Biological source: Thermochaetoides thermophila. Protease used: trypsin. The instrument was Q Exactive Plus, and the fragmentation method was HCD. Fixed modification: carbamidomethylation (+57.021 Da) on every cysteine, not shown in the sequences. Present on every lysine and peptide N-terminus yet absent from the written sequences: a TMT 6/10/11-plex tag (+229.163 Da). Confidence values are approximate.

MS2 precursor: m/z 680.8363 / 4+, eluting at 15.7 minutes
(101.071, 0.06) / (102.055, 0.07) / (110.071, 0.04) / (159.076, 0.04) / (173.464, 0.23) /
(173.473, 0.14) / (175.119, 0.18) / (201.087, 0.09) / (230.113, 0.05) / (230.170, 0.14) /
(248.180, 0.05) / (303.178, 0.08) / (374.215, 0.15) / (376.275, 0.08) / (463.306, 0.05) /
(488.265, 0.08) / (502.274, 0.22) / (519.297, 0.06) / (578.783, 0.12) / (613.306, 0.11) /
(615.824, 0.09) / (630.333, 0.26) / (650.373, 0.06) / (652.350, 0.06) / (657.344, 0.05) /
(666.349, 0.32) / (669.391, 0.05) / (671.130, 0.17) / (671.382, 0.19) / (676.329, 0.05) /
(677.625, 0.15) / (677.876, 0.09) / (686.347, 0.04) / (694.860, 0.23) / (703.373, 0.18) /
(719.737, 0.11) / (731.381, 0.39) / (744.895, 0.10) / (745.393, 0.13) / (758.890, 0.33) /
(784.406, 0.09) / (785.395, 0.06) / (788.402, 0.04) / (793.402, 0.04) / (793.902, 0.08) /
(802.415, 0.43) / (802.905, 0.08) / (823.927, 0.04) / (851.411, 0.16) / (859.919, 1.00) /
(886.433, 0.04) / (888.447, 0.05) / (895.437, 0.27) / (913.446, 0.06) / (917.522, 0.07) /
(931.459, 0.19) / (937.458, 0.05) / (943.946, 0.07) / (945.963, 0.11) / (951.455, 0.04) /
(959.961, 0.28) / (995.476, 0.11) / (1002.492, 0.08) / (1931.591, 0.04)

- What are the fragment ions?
  imm. Q (101.07); imm. E (102.06); int(TG) (159.08); y1+ (175.12); int(AE) (201.09); int(TQ) (230.11); cleaved tag (230.17); y2+ (303.18); y3+ (374.22); b6++ (488.27); y4+ (502.27); b3+ (519.30); y5-NH3+ (613.31); b9++ (615.82); y5+ (630.33); b10-H2O++ (657.34); b10++ (666.35); parent-H2O++++ (676.33); b11-NH3++ (686.35); b11++ (694.86); y6+ (731.38); b12++ (758.89); y7-H2O+ (784.41); y7-NH3+ (785.40); b13-H2O++ (793.40); b13-H2O++ M+1 (793.90); y7+ (802.42); b14-NH3++ (851.41); b14++ (859.92); b15-H2O++ (886.43); b15++ (895.44); y8-H2O+ (913.45); y8+ (931.46); y18++ (951.46); b16++ (959.96); b17++ (995.48); y9+ (1002.49)

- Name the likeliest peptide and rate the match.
  TTSWNRPTGTGQSDAEATQQAQR
Estimated confidence: confident

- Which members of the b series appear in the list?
  b3, b6, b9, b10, b11, b12, b14, b15, b16 and b17.